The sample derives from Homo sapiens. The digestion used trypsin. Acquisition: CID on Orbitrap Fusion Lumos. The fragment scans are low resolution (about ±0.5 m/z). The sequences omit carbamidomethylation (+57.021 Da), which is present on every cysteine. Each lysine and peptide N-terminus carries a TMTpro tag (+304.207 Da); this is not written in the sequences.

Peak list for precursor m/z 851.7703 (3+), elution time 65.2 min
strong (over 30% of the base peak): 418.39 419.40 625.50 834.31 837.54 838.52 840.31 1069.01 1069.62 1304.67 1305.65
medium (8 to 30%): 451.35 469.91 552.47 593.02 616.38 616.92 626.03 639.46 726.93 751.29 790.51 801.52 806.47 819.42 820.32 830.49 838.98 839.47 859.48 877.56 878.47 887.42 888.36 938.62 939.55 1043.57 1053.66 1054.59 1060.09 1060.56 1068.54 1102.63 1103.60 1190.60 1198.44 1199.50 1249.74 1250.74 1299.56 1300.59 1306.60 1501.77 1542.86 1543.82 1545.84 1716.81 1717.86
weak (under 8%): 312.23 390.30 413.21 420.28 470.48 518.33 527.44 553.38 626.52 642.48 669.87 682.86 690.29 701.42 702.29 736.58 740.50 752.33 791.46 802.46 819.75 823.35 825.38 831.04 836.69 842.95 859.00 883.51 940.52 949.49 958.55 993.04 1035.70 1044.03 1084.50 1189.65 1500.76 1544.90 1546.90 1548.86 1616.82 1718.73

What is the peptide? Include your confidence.
IPCDSPQSDPVDTPTSTK, probability 0.99

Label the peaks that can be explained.
837.54 -> y5, 418.39 -> b1, 1304.67 -> b9, 1305.65 -> b9 13C, 625.50 -> y9 2+, 838.52 -> y5 13C, 877.56 -> b5, 1068.54 -> y17 2+, 451.35 -> y1, 616.38 -> y9-H2O 2+, 552.47 -> y2, 1053.66 -> y7, 938.62 -> y6, 1249.74 -> y9, 751.29 -> b11 2+, 790.51 -> b4 or y12 2+, 1250.74 -> y9 13C, 639.46 -> y3, 1054.59 -> y7 13C, 1102.63 -> b7, 469.91 -> y6 2+, 1716.81 -> b13, 939.55 -> y6 13C, 838.98 -> y13 2+, 1500.76 -> b11, 390.30 -> a1, 1035.70 -> y7-H2O, 553.38 -> y2 13C, 682.86 -> y10 2+, 1189.65 -> b8, 740.50 -> y4, 859.00 -> b13 2+, 701.42 -> b10 2+, 527.44 -> y7 2+

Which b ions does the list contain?
b1, b5, b7, b8, b9, b10, b11 and b13.